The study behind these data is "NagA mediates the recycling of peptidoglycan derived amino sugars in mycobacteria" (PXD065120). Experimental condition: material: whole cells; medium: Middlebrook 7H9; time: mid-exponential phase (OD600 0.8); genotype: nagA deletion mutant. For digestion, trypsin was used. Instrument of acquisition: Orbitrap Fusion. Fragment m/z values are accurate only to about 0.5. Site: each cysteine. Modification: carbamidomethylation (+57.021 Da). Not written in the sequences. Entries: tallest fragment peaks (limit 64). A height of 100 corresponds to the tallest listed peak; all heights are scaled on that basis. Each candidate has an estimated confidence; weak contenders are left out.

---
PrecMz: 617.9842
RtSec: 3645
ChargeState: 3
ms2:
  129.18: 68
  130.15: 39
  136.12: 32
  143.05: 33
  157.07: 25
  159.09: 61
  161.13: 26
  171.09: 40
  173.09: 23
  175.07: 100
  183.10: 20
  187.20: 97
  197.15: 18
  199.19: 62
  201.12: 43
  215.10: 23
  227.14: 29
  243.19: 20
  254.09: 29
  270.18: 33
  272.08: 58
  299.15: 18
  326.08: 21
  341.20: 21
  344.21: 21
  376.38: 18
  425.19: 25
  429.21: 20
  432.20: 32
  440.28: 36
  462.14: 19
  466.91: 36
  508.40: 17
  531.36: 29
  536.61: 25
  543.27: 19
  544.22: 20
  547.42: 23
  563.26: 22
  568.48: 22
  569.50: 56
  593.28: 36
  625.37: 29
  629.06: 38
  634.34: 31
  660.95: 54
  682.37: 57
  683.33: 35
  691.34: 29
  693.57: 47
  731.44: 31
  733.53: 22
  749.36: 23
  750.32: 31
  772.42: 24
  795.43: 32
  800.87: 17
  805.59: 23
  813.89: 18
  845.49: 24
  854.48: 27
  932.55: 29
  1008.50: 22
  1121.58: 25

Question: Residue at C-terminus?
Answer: Arginine, symbol R.

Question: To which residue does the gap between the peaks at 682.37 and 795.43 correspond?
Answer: A gap of 113.06 fits leucine or isoleucine (L/I), residue mass 113.08.

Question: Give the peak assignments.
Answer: y1 +R 175.07; y4 +AGH 440.28; y6 +IE 682.37; y7 +L 795.43; y8 +H 932.55; y8^2+ 466.91; y11^2+ +LGM[Oxidation] 625.37; y12^2+ +A 660.95; y9-H2O^2+ 531.36; b2-H2O 171.09; b14-H2O^2+ 733.53; a2 161.13; y1-H2O or y2^2+ 157.07

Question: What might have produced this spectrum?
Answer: STTIEALGM[Oxidation]HLIEAGHR
Probability: 99%

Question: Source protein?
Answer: LAO/AO transport system ATPase (MSMEI_3079, I7FLE2), residues 67 to 83.

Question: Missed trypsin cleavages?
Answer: No missed sites.